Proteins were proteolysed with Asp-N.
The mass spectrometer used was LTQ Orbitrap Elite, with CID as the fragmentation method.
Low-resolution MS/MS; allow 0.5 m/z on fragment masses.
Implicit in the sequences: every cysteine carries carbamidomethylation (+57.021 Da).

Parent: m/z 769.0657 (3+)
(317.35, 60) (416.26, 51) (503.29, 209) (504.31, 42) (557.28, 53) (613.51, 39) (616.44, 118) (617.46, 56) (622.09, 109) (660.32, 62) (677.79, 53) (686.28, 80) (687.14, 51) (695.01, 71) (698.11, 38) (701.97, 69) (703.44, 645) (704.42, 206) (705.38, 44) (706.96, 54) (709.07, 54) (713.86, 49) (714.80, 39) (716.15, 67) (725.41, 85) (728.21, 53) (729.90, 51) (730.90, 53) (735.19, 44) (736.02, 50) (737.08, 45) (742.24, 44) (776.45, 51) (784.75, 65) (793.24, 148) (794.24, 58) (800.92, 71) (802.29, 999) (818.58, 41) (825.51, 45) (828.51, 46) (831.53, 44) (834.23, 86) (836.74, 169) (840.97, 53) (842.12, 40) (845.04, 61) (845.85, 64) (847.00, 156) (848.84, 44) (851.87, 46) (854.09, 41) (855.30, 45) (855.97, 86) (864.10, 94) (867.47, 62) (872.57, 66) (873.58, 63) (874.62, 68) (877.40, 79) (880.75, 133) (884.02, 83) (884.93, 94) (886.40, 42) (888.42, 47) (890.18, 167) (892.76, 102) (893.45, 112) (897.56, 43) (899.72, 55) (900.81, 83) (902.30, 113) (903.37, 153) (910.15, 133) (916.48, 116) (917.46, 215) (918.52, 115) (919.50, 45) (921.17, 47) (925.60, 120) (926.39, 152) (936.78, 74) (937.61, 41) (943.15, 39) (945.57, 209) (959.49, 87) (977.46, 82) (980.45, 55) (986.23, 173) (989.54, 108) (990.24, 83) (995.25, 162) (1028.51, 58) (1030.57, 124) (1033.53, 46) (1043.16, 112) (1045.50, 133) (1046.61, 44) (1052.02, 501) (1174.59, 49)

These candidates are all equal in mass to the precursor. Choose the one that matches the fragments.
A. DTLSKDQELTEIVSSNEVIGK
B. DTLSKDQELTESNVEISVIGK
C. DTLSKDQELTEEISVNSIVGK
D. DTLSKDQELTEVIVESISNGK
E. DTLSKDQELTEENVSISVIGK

E: DTLSKDQELTEENVSISVIGK. Counting the matched b and y ions gives 14 for A, 17 for B, 16 for C, 9 for D and 19 for E.

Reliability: near certain, 99%
Ion assignments: 317.35 (y3) | 416.26 (y4) | 503.29 (y5) | 616.44 (y6) | 703.44 (y7) | 916.48 (y9) | 1045.50 (y10) | 1174.59 (y11) | 660.32 (b6) | 917.46 (b8) | 1030.57 (b9) | 902.30 (b16++) | 995.25 (b18++) | 1052.02 (b19++) | 802.29 (y8 or b14++) | 504.31 (y5 iso1) | 617.46 (y6 iso1) | 704.42 (y7 iso1) | 918.52 (b8 iso1) | 1046.61 (y10 iso1)